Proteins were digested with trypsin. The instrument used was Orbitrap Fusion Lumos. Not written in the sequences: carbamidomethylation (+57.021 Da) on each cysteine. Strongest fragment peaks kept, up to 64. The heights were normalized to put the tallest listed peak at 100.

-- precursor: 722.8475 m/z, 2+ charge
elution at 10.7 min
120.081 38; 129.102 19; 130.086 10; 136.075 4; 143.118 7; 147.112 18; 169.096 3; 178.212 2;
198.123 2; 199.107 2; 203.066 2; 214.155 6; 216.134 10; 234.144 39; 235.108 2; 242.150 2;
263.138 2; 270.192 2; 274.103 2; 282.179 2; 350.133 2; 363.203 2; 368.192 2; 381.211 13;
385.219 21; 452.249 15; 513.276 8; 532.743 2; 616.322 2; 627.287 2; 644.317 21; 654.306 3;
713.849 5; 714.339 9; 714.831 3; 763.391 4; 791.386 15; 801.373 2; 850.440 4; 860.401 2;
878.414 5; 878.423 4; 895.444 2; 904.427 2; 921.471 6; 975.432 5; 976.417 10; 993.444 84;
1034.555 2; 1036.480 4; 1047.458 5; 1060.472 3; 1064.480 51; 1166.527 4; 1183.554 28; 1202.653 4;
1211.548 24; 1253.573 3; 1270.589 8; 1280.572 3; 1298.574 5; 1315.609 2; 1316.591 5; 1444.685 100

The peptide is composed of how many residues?
A total of 12 residues.

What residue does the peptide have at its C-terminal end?
Lysine (K)

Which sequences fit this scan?
RLDQMFSDAFSK
Reliability: 99%

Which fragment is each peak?
120.081 imm. F; 129.102 y1-H2O; 130.086 y1-NH3; 147.112 y1; 203.066 int. SD; 216.134 y2-H2O; 234.144 y2; 235.108 int. FS; 270.192 b2; 274.103 int. SDA; 350.133 int. FSD; 363.203 y3-H2O; 368.192 b3-NH3; 381.211 y3; 385.219 b3; 452.249 y4; 513.276 b4; 532.743 b9^2+; 616.322 a5; 627.287 b5-NH3; 644.317 b5; 654.306 y6; 714.339 precursor-NH3^2+; 763.391 a6; 791.386 b6; 801.373 y7; 860.401 b7-H2O; 878.423 b7; 975.432 b8-H2O; 976.417 b8-NH3; 993.444 b8; 1036.480 a9; 1047.458 b9-NH3; 1060.472 y9; 1064.480 b9; 1183.554 a10; 1211.548 b10; 1270.589 a11; 1280.572 b11-H2O; 1298.574 b11; 1444.685 precursor

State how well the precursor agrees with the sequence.
The calculated m/z comes out at 722.8481, for an error of -0.8 ppm.

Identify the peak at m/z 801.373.
The peak at m/z 801.373 comes from y7, that is, the last 7 residues (FSDAFSK), charge 1+.

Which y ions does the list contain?
y1, y2, y3, y4, y6, y7 and y9.

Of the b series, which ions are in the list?
b2, b3, b4, b5, b6, b7, b8, b9, b10 and b11.